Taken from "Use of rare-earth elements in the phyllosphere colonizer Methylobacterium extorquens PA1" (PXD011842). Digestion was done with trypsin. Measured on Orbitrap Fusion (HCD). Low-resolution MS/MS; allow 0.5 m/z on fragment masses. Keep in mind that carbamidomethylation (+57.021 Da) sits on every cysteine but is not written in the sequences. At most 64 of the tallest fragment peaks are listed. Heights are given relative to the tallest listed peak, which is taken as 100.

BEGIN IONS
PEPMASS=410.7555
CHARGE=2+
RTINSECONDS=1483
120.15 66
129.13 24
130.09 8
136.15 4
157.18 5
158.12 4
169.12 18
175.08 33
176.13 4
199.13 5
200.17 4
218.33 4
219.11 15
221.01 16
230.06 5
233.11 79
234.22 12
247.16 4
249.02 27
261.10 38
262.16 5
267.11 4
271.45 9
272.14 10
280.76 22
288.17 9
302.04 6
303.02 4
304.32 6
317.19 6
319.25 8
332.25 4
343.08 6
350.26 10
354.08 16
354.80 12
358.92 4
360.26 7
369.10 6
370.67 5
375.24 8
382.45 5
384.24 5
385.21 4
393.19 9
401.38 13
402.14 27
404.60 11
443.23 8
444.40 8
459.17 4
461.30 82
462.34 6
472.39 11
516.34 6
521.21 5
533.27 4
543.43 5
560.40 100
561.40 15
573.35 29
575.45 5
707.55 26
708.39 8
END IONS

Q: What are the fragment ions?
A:
m/z 175.08: y1
m/z 360.26: y3
m/z 560.40: y5
m/z 280.76: y5^2+
m/z 707.55: y6
m/z 261.10: b2
m/z 461.30: b4
m/z 157.18: y1-18
m/z 543.43: y5-17
m/z 443.23: b4-18
m/z 233.11: a2
m/z 120.15: immonium F
m/z 462.34: b4 iso1
m/z 561.40: y5 iso1
m/z 708.39: y6 iso1

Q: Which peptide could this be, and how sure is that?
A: IFLSKGR
Assignment confidence: fairly confident, 90%

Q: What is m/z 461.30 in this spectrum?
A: That's b4 at m/z 461.30, in other words the first 4 residues (IFLS), charge 1+.

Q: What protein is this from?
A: Uncharacterized protein (KEC54_02210, A0AAX3WFW2), residues 71 to 77 (other genes whose proteins hold it: 1).

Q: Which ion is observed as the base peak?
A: The signal at m/z 560.40 corresponds to y5, namely the last 5 residues (LSKGR), charge 1+.